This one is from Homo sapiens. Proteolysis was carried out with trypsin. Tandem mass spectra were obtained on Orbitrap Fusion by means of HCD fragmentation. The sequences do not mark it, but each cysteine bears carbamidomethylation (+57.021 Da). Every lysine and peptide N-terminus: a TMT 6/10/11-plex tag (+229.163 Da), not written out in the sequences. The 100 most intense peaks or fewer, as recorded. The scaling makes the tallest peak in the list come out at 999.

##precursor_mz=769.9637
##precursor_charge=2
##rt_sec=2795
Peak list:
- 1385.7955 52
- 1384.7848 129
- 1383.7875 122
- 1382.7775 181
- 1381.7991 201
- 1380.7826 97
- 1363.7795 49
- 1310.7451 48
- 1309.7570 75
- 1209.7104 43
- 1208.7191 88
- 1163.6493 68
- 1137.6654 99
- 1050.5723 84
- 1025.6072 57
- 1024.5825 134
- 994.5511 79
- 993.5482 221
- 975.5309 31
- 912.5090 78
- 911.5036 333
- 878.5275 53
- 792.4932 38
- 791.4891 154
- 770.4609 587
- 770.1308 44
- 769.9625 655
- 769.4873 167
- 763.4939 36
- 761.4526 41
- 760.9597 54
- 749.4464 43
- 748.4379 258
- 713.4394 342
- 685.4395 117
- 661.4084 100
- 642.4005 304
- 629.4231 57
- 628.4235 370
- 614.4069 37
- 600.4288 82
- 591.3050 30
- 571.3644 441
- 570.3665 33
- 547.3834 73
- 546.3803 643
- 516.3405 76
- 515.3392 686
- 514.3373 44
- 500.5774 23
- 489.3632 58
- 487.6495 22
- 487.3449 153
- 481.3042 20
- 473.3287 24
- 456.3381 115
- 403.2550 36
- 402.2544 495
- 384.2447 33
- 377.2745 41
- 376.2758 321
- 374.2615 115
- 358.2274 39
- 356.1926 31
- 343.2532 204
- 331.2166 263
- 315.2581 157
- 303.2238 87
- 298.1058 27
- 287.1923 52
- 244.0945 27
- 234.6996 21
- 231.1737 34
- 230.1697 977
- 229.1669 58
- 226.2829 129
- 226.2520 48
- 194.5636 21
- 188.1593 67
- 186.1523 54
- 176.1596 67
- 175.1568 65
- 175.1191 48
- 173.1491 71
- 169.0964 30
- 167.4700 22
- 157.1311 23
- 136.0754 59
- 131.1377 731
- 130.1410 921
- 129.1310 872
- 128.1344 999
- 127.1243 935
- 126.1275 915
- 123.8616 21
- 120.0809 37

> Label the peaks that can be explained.
- 126.1275: reporter ion
- 127.1243: reporter ion
- 128.1344: reporter ion
- 129.1310: reporter ion
- 130.1410: reporter ion
- 131.1377: reporter ion
- 136.0754: Y immonium
- 230.1697: whole tag
- 231.1737: whole tag M+1
- 303.2238: a1+
- 331.2166: b1+
- 374.2615: a2+
- 376.2758: y1+
- 384.2447: b2-H2O+
- 402.2544: b2+
- 403.2550: b2+ M+1
- 487.3449: a3+
- 489.3632: y2+
- 515.3392: b3+
- 516.3405: b3+ M+1
- 546.3803: y3+
- 547.3834: y3+ M+1
- 600.4288: a4+
- 628.4235: b4+
- 629.4231: b4+ M+1
- 661.4084: y4+
- 748.4379: y5+
- 749.4464: y5+ M+1
- 760.9597: p-H2O++
- 763.4939: a5+
- 769.9625: p++
- 770.4609: p++ M+1
- 791.4891: b5+
- 792.4932: b5+ M+1
- 878.5275: b6+
- 911.5036: y6+
- 912.5090: y6+ M+1
- 975.5309: b7-H2O+
- 993.5482: b7+
- 994.5511: b7+ M+1
- 1024.5825: y7+
- 1050.5723: b8+
- 1137.6654: y8+
- 1163.6493: b9+
- 1208.7191: y9+

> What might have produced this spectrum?
TALIYSDGLK (99%)

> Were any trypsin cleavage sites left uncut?
None.

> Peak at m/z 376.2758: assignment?
m/z 376.2758 = y1+; the last residue (K), charge 1+.

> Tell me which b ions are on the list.
b1, b2, b3, b4, b5, b6, b7, b8 and b9.